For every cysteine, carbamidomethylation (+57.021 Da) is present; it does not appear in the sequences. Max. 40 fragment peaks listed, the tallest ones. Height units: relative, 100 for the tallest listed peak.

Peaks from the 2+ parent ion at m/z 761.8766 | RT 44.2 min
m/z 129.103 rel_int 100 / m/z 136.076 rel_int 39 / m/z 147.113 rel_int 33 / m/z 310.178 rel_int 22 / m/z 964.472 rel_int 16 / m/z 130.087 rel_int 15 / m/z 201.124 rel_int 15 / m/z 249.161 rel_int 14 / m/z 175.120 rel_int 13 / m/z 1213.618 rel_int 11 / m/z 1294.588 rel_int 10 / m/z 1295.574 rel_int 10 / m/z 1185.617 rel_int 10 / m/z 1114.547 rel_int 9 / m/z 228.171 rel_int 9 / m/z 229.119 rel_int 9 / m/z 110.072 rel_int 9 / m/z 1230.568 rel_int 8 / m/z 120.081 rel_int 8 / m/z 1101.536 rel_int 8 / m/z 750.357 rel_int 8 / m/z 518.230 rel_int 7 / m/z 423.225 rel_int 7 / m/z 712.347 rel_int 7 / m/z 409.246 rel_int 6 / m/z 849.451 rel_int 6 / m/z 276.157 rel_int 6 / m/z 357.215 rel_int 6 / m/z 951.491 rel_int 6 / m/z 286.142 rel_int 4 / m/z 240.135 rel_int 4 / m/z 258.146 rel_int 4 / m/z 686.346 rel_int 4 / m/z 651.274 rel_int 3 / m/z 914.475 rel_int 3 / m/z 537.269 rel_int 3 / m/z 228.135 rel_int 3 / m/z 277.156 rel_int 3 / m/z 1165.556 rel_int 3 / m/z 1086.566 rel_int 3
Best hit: VEDSKDVNVNFEK, probability 99%
PTMs: none
Chemical formula: C65H103N17O25
Calculated mass: 1521.7311 Da
Cleavages seen: 8 of 12
Source protein: Prostaglandin E synthase 3 (PTGES3, Q15185)
Protein's organism: Homo sapiens
Neutral mass: 1521.739 Da
Order not shown by the fragments: D3-K5, V7-V9
Fragment ions:
- 147.113: y1 +K
- 276.157: y2 +E
- 423.225: y3 +F
- 537.269: y4 +N
- 849.451: y7 +VNV
- 964.472: y8 +D
- 712.347: y12++
- 229.119: b2 +VE
- 129.103: y1-H2O
- 130.087: y1-NH3
- 258.146: y2-H2O
- 1230.568: b11-NH3
- 201.124: a2
- 120.081: immonium F

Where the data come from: The sample under study is from Homo sapiens. The sample: material: colon mucosa biopsy (sigmoid); clinical group: ulcerative colitis (non-inflamed tissue); method: nanoLC C18, Q Exactive Plus, positive DDA, label-free. Fragmentation | HCD.